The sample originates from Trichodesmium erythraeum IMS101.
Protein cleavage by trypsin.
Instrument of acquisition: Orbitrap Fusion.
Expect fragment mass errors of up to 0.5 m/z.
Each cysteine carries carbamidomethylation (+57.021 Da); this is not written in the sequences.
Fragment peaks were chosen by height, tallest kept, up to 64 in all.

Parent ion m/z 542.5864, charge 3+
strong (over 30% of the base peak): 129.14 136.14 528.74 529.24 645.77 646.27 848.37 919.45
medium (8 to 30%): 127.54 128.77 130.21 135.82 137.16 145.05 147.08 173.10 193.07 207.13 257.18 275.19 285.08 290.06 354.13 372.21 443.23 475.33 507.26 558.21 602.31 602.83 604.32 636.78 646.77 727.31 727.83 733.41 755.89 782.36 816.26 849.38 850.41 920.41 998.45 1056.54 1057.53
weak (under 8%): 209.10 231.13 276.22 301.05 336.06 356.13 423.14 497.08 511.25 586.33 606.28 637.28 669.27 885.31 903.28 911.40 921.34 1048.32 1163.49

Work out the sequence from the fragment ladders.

The precursor at m/z 542.5864, charge 3+, has a neutral mass of 1624.737 Da.

The y-ion series, read from the C-terminus, with a start of 19.018 (water plus a proton):
y1 147.08: +128.06 = K/Q
y2 275.19: +128.11 = K/Q
y4 475.33: +200.14 = a gap that could be A + E, or L/I + S, or T + V
y5 604.32: +128.99 = E
y6 733.41: +129.09 = E
y7 848.37: +114.96 = D
y8 919.45: +71.08 = A
y9 1056.54: +137.09 = H
Spacing between the final y ion and MH+: 569.20 = residues not identified by this step

Reading the b ions from the N-terminus, with a proton (1.007) as the start:
b2 173.10: +172.09 = a gap that could be A + T, or D + G
b3 336.06: +162.96 = Y
b4 423.14: +87.08 = S

Joining the ladders at b 423.14 and y 1056.54: 147.07 = F

Putting the steps together: <gap 172.09>YSFHADEE<gap 200.14>(K/Q)(K/Q). This is not a full sequence.

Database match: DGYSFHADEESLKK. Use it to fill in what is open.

DG accounts for the 172.09 gap (calc. 172.048).
SL accounts for the 200.14 gap (calc. 200.116).
Peptide mass: 1624.737 Da (calculated).

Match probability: 99%
Fragment matches:
* 129.14 = y1-H2O
* 136.14 = Y immonium
* 145.05 = a2
* 147.08 = y1
* 173.10 = b2
* 257.18 = y2-H2O
* 275.19 = y2
* 336.06 = b3
* 354.13 = b6^2
* 423.14 = b4
* 475.33 = y4
* 528.74 = y9^2
* 586.33 = y5-H2O
* 602.31 = y10^2
* 604.32 = y5
* 636.78 = y11-H2O^2
* 645.77 = y11^2
* 727.31 = y12^2
* 733.41 = y6
* 755.89 = y13^2
* 848.37 = y7
* 849.38 = y7 isotope
* 919.45 = y8
* 920.41 = y8 isotope
* 1056.54 = y9